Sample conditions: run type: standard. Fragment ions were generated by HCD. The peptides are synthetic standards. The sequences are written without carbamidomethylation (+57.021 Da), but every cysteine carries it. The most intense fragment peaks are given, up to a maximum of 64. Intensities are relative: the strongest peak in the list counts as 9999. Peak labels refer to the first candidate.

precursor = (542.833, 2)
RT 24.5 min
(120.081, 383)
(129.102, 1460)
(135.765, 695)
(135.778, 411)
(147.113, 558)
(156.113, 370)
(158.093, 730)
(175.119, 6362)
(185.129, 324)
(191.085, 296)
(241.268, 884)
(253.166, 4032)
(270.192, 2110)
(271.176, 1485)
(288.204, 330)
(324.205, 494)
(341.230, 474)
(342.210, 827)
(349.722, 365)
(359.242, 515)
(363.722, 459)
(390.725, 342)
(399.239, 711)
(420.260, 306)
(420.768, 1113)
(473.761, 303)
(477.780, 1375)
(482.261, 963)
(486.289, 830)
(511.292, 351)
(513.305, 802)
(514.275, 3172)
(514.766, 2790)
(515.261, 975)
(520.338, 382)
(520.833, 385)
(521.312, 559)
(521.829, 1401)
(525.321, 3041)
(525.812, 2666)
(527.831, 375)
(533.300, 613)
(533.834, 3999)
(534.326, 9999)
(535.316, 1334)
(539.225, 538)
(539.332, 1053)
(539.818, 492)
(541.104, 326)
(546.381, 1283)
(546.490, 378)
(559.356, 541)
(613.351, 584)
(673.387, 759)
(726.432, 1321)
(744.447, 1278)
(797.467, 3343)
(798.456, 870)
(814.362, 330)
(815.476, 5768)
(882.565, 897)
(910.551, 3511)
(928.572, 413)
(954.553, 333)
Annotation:
175.119 → y1 +R
288.204 → y2 +L
359.242 → y3 +A
559.356 → y5 +SL
673.387 → y6 +N
744.447 → y7 +A
815.476 → y8 +A
486.289 → y9^2+ +R
270.192 → b2 +LR
341.230 → b3 +A
613.351 → b6 +ANS
726.432 → b7 +L
363.722 → b7^2+
797.467 → b8 +A
399.239 → b8^2+
910.551 → b9 +L
158.093 → y1-17
271.176 → y2-17
342.210 → y3-17
798.456 → y8-17
954.553 → y9-17
477.780 → y9-17^2+
253.166 → b2-17
324.205 → b3-17
390.725 → b8-17^2+
533.834 → p-18^2+
534.326 → p-17^2+
185.129 → int(LA)
Best hit: LRAANSLALR - confident, 99%
Calculated monoisotopic mass: 1083.6513 Da
Explained intensity: 62%
Bond coverage: 9 of 9
Order not shown by the fragments: none